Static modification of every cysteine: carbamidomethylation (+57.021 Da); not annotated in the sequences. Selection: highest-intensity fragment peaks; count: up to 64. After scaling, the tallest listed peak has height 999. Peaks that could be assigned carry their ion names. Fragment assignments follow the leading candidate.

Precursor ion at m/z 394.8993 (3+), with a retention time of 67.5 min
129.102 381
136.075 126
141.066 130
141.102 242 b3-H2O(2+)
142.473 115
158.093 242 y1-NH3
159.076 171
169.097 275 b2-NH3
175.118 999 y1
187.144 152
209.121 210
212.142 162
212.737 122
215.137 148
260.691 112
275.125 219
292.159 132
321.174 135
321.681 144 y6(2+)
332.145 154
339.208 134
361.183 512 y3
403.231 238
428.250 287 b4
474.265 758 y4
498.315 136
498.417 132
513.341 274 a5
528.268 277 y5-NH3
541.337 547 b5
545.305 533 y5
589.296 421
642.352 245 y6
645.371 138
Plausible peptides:
#1 KGIEIPALGER [99%]
Modified residues: none; Chemical formula: C52H91N15O16; Cleavages seen: 6 of 10; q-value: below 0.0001; Protein: Methylase of polypeptide chain release factors (hemK1, Q1LJI4); Residues: 164-174; Taxon: Cupriavidus metallidurans; Order not fixed by the main ion series: K1-E4, G9-E10

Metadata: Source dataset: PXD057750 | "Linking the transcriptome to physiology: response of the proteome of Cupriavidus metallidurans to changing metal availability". The sample analysed here came from Cupriavidus metallidurans CH34. Experimental condition: medium: Tris-buffered mineral salt medium with sodium gluconate. Protein cleavage by trypsin. Instrument: Orbitrap Exploris 480; fragmentation: HCD.